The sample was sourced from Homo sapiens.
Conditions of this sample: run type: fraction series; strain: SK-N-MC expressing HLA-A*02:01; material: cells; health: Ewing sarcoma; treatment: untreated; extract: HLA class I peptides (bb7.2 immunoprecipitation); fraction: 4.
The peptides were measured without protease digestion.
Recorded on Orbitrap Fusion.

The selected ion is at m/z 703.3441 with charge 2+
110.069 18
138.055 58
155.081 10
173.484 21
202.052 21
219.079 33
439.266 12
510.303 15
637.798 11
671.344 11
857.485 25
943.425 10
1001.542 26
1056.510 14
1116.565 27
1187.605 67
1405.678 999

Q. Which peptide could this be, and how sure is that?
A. AM(+15.99)ADGSFSLAGHLL (almost certain, 99%)

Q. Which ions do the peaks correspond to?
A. parent at 1405.678, y12 at 1187.605, b2 at 219.079, y11 at 1116.565, y10 at 1001.542, y8 at 857.485, immonium H at 110.069, y5 at 510.303, y4 at 439.266, b13^2 at 637.798, parent-64^2 at 671.344, b2-64 at 155.081

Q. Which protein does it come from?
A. Retinal homeobox protein Rx (RAX, Q9Y2V3), residues 9 to 22.

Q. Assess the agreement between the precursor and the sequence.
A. Calculated m/z: 703.3427; error: +2.1 ppm.

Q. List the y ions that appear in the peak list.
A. y4, y5, y8, y10, y11 and y12.